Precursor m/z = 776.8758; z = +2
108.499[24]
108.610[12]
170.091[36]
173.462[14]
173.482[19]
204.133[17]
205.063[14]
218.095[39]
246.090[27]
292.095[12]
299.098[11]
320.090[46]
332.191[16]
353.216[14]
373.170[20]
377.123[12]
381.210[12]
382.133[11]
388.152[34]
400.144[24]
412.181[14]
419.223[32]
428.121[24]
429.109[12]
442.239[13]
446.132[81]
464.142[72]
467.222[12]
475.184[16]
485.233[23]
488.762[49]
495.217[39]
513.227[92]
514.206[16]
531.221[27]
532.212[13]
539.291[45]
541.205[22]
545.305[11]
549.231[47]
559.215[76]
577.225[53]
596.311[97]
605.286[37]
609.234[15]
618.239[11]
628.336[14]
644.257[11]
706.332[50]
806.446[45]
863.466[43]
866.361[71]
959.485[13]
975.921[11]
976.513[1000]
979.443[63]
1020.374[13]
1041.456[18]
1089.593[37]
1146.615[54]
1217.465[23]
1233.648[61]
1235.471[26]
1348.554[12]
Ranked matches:
- DGM[Oxidation]SGLP[Oxidation]GPIGPP[Oxidation]GPR [70%]
- another sequence or form [30%]
Assigned peaks: 442.239: y4 | 539.291: y5 +P | 596.311: y6 +G | 806.446: y8 +PI | 863.466: y9 +G | 976.513: y10 +P[Oxidation] | 488.762: y10 2+ | 1089.593: y11 +L | 545.305: y11 2+ | 1146.615: y12 +G | 1233.648: y13 +S | 320.090: b3 +DGM[Oxidation] | 464.142: b5 +SG | 577.225: b6 +L | 959.485: y10-NH3 | 400.144: b5-CH4SO | 446.132: b5-H2O | 513.227: b6-CH4SO | 559.215: b6-H2O | 292.095: a3 | 549.231: a6 | 205.063: internal-GM[Oxidation] | 381.210: internal-LP[Oxidation]GP

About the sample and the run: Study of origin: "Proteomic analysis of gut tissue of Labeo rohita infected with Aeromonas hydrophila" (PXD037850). organism=Labeo rohita. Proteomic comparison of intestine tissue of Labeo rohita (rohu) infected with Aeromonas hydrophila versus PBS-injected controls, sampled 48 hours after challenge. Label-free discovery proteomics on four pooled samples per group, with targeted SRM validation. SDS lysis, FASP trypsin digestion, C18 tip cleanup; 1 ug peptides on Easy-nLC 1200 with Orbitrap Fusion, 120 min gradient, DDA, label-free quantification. Sample conditions: material: intestine tissue; treatment: vehicle (PBS injection); time: 48 hours post infection. Proteins were proteolysed with trypsin. The measurements used Orbitrap Fusion as the mass spectrometer and HCD for fragmentation.